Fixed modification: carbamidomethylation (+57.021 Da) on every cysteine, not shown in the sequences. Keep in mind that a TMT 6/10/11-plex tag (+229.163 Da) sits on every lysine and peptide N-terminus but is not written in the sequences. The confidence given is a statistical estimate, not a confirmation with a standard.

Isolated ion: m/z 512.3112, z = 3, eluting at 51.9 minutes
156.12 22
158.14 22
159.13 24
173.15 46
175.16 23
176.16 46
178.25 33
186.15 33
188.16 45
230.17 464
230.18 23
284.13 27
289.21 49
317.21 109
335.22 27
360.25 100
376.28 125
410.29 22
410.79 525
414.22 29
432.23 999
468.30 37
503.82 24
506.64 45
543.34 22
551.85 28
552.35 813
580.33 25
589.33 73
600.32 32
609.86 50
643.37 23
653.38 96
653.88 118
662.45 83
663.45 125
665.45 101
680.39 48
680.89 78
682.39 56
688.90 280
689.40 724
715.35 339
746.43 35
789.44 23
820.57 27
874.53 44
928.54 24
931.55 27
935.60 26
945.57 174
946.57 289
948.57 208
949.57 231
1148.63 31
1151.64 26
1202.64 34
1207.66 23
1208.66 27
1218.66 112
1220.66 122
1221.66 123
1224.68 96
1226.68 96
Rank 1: SDPADSKK (prob. 0.99)
Chemical formula: C58[13C]12H118N13[15N]3O21 | Theoretical neutral mass: 1533.8971 Da | Matched intensity: 48% | Bond coverage: 6 of 7 | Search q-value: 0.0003 | Protein match: Putative cell wall binding repeat 2-containing protein (Dhaf_4483, B8FWI6) | Position in protein: 577-584 | Species: Desulfitobacterium hafniense | Stretches of unproven order: S6-K7
Ion assignments:
whole tag: 230.17
internal-DPA: 284.13
a1: 289.21
b1: 317.21
y1: 376.28
y3++: 410.79
b2-H2O: 414.22
b2: 432.23
y4++: 468.30
y5++: 503.82
y6-H2O++: 543.34
y6++: 552.35
b7++: 580.33
b4: 600.32
y7++: 609.86
b5: 715.35
y3: 820.57
y4: 935.60

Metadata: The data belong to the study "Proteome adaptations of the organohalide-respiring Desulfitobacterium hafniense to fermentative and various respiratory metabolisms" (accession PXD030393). In terms of species, the sample is from Desulfitobacterium hafniense DCB-2. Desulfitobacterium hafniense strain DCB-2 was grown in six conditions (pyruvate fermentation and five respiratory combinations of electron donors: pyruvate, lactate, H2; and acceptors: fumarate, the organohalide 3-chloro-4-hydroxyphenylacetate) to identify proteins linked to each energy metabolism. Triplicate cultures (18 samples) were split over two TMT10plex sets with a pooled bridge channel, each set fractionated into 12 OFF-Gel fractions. Experimental condition: strain: DCB-2; material: cells; extract: OFF-Gel peptide fraction; fraction: 04. Digestion was done with trypsin. How were the spectra acquired? On Orbitrap Fusion Lumos, using HCD.